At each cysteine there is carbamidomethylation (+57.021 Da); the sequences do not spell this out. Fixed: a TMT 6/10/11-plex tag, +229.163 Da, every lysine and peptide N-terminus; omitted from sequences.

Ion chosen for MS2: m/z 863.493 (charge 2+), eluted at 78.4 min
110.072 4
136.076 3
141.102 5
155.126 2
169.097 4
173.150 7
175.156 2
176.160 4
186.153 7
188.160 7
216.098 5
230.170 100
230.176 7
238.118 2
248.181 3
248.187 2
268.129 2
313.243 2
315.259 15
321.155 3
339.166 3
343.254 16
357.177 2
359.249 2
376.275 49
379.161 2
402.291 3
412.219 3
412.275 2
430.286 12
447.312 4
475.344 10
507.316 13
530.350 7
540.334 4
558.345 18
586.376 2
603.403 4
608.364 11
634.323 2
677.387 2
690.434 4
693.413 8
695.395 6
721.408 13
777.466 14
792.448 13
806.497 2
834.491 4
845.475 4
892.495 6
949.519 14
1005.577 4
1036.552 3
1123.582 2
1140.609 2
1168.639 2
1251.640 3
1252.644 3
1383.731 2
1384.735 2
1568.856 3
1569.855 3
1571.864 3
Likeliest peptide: LSQYLDSSQVK
Conf.: firm, 99%
Modifications: only the fixed ones
Elemental formula: C71[13C]8H130N16[15N]2O24
Bonds covered: 10 of 10
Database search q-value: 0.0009
Source protein: Stalled ribosome sensor GCN1 (GCN1, Q92616)
Residues: 1244-1254
Order not shown by the fragments: none
Annotated peaks:
m/z 230.170: tag ion
m/z 376.275: y1
m/z 558.345: b3
m/z 343.254: b1
m/z 315.259: a1
m/z 949.519: b6
m/z 777.466: y5
m/z 721.408: b4
m/z 430.286: b2
m/z 475.344: y2
m/z 693.413: a4
m/z 530.350: a3
m/z 892.495: y6
m/z 216.098: SQ internal
m/z 690.434: y4
m/z 834.491: b5
m/z 540.334: b3-H2O
m/z 1005.577: y7
m/z 603.403: y3
m/z 1036.552: b7
m/z 136.076: immonium Y
m/z 402.291: a2
m/z 1252.644: b9 M+1
m/z 1251.640: b9
m/z 1168.639: y8
m/z 1384.735: y10 M+1
m/z 1383.731: y10
m/z 1123.582: b8
m/z 586.376: y3-NH3
m/z 359.249: y1-NH3
m/z 806.497: a5
m/z 412.275: b2-H2O
m/z 379.161: SQY internal

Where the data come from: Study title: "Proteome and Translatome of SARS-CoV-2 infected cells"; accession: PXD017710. Sample: Homo sapiens. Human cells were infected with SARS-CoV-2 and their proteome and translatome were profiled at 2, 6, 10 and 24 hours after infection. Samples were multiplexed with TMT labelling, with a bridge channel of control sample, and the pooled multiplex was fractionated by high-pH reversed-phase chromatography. Recorded for this sample: run type: fraction series; material: cells; fraction: 5. Proteins were cut into peptides with trypsin. Instrument used: Q Exactive HF. Fragmentation used: HCD.